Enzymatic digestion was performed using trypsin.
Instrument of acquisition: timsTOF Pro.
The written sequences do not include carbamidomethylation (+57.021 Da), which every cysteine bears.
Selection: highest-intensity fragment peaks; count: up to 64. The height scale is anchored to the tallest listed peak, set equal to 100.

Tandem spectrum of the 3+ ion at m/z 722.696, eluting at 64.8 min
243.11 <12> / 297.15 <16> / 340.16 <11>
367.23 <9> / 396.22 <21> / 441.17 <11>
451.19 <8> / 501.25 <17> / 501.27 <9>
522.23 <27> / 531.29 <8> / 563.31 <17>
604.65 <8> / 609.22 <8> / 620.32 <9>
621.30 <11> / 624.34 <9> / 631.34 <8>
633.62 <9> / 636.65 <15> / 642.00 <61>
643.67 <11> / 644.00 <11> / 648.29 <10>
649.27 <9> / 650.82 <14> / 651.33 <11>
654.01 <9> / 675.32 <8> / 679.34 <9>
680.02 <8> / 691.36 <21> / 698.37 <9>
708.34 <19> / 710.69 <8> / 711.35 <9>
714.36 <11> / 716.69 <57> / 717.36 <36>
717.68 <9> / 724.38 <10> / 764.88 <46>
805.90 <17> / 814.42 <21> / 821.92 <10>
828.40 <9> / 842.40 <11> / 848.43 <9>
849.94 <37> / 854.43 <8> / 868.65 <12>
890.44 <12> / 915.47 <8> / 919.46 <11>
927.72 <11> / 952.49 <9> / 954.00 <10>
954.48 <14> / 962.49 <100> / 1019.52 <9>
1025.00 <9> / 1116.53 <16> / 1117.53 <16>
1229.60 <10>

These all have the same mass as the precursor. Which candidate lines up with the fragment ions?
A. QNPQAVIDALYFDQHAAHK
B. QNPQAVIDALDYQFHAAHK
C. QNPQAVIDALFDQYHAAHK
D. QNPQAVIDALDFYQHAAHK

D
The counts of b and y ions that match are 13 for A, 13 for B, 13 for C and 15 for D.

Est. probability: 0.99
Identified fragments: b2+ at 243.11, internal PQA at 297.15, b3+ at 340.16, internal PQAV at 396.22, b4-NH3+ at 451.19, y8++ at 501.25, b5-NH3+ at 522.23, y5+ at 563.31, b6-H2O+ at 620.32, b6-NH3+ at 621.30, internal PQAVID at 624.34, y17+++ at 642.00, y11++ at 650.82, y6+ at 691.36, y12++ at 708.34, precursor-H2O+++ at 716.69, y13++ at 764.88, y14-NH3++ at 805.90, y14++ at 814.42, b8-H2O+ at 848.43, y15++ at 849.94, y7+ at 854.43, b9-H2O+ at 919.46, y17++ at 962.49, y18++ at 1019.52, y9+ at 1116.53, y9+ 13C at 1117.53, y10+ at 1229.60